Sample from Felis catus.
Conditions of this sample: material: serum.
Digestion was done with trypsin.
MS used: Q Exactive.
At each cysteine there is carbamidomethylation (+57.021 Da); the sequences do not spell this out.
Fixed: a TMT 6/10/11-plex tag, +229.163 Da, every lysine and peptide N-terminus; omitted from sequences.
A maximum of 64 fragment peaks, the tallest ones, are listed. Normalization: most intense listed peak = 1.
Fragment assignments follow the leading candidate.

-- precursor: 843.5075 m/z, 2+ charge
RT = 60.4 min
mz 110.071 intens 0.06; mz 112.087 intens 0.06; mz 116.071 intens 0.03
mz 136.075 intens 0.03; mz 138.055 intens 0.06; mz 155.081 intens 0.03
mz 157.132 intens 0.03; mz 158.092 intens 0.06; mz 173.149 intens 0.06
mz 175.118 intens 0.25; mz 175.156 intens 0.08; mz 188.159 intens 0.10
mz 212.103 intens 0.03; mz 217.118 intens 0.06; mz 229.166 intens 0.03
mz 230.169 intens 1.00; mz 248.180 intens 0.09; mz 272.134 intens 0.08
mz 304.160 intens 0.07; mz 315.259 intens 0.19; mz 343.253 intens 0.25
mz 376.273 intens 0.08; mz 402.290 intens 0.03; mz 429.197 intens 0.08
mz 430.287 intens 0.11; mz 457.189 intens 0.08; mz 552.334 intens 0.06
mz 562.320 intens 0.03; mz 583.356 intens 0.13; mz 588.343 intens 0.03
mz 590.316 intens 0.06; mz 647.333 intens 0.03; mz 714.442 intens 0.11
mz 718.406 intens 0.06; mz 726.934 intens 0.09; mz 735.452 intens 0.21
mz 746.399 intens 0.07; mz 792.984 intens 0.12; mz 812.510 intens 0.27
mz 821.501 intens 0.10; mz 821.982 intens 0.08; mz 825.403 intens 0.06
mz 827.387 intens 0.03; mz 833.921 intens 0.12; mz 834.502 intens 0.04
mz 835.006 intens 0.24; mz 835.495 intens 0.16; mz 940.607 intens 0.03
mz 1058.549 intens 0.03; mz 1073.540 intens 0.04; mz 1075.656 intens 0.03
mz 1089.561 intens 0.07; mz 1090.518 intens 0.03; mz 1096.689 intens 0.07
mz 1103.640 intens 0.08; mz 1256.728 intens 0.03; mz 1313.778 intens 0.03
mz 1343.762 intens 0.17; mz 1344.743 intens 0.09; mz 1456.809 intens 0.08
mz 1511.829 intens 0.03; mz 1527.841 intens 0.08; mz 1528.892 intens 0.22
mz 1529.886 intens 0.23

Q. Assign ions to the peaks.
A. whole tag (230.169) | b1 (343.253) | parent-17^2+ (835.006) | b9^2+ (735.452) | a1 (315.259) | y10 (1343.762) | y5 (583.356) | b2 (430.287) | b9-17^2+ (726.934) | y8 (1096.689) | b5 (746.399) | b6^2+ (552.334) | b3 (590.316) | imm(R-17) (112.087) | a5 (718.406) | y2 (217.118) | parent-18^2+ (834.502) | a3 (562.320) | a2 (402.290) | y9 (1256.728) | b4 (647.333) | y6 (940.607) | b8 (1313.778)

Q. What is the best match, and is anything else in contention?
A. LSCGVKPIRPT
Posterior probability: 0.99